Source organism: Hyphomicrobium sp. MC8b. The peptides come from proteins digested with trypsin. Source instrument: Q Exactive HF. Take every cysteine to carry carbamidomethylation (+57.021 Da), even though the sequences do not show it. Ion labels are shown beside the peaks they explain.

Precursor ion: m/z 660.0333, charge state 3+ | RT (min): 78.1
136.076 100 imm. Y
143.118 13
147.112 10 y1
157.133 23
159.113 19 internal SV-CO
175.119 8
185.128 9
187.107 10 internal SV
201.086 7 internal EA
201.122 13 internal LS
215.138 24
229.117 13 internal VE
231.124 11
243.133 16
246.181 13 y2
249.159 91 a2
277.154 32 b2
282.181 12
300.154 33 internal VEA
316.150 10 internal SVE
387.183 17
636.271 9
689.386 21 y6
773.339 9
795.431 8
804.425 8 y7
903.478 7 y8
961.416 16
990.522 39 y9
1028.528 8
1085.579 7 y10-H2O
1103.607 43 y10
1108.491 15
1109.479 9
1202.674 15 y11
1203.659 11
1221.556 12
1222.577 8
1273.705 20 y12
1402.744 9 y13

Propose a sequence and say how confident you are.
YLLSVEAVLSVDRGTEVK - very high

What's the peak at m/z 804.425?
m/z 804.425 is y7: the last 7 residues (DRGTEVK), charge 1+.

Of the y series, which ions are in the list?
y1, y2, y6, y7, y8, y9, y10, y11, y12 and y13.

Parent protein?
DNA-directed RNA polymerase subunit beta' (rpoC, A0A1I7ND08, Hyphomicrobium facile), residues 1092 to 1109.